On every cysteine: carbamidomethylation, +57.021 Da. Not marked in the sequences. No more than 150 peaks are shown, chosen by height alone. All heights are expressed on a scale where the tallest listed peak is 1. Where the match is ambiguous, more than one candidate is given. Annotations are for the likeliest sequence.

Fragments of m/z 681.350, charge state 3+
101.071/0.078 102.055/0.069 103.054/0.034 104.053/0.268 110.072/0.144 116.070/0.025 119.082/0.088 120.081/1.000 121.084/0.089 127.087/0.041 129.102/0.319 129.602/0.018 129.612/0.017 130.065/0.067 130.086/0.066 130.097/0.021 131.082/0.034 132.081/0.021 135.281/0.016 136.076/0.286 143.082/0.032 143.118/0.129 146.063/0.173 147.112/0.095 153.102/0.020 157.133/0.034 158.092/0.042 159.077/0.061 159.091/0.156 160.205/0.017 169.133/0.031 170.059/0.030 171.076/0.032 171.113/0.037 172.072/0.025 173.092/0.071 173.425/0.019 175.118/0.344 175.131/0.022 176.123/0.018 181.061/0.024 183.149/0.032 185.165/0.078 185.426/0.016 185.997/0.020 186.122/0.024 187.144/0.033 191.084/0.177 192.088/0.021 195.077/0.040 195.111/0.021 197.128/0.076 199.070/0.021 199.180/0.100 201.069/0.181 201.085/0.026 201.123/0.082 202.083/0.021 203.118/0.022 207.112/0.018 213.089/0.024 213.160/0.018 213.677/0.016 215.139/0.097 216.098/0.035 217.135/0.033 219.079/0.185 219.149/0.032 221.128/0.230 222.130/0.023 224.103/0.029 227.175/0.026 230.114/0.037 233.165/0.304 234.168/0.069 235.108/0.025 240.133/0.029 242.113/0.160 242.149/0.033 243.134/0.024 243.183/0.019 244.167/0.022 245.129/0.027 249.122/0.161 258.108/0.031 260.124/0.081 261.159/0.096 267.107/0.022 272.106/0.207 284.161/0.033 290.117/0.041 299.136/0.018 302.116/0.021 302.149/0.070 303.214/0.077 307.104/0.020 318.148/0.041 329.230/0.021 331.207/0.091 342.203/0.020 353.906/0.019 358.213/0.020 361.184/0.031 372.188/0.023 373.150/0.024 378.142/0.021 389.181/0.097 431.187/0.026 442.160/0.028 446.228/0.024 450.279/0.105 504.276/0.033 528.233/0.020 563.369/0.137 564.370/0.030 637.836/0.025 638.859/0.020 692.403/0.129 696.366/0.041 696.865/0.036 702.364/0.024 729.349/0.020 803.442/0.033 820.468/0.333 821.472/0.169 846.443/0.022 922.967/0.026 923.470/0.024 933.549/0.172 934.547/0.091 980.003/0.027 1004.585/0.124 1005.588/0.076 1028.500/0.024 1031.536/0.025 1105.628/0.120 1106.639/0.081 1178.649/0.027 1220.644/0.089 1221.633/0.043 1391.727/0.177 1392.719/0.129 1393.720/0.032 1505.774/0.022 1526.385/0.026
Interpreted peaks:
175.118	y1 +R
303.214	y2 +K
450.279	y3 +F
563.369	y4 +L
692.403	y5 +E
820.468	y6 +Q
933.549	y7 +I
1004.585	y8 +A
1105.628	y9 +T
1220.644	y10 +N[+0.9840]
1391.727	y12 +GN
696.366	y12^2
219.079	b2 +MS
290.117	b3 +A
158.092	y1-17
217.135	y3-17^2
803.442	y6-17
201.069	b2-18
272.106	b3-18
373.150	b4-18
191.084	a2
131.082	int SA-28
143.118	int IG-28
159.077	int SA
171.113	int IG
172.072	int GN
173.092	int AT
215.139	int EL-28
221.128	int TF-28
230.114	int QE-28
233.165	int FI-28
242.113	int SAT-18
242.149	int IQ
243.134	int EL
249.122	int TF
258.108	int QE
260.124	int SAT
261.159	int FI
101.071	imm Q
102.055	imm E
104.053	imm M
120.081	imm F
121.084	imm F iso1
176.123	y1 iso1
192.088	a2 iso1
222.130	int TF-28 iso1
234.168	int FI-28 iso1
564.370	y4 iso1
696.865	y12^2 iso1
821.472	y6 iso1
934.547	y7 iso1
1005.588	y8 iso1
1106.639	y9 iso1
1392.719	y12 iso1
1393.720	y12 iso2
What it could be: {"MSATFIGNN[+0.9840]TAIQELFKR": "80%", "MSATFIGN[+0.9840]NTAIQELFKR": "15%"}
Too few site-determining ions to place the modification firmly.
Taxon: Homo sapiens
Precursor neutral mass: 2041.028 Da

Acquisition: The sample was obtained from Homo sapiens. Experimental condition: strain: ZR-75-1; material: cultured breast cancer cells; health: breast carcinoma cell line; method: label-free LC-MS/MS, Q Exactive. Digestion: trypsin. Fragmented by HCD.